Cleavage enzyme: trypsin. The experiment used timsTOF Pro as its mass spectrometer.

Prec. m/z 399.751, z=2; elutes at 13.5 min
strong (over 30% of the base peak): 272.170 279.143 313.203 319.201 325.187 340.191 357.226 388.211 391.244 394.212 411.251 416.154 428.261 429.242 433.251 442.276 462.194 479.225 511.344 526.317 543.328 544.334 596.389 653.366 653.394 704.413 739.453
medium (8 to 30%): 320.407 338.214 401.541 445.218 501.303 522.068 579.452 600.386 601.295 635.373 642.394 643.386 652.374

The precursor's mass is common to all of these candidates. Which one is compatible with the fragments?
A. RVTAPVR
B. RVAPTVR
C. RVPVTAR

Option A, RVTAPVR.

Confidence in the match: 98%
Assigned peaks: y5++ (272.170) | b3-NH3+ (340.191) | b3+ (357.226) | prec-NH3++ (391.244) | b4+ (428.261) | y4+ (442.276) | y5+ (543.328) | y6+ (642.394)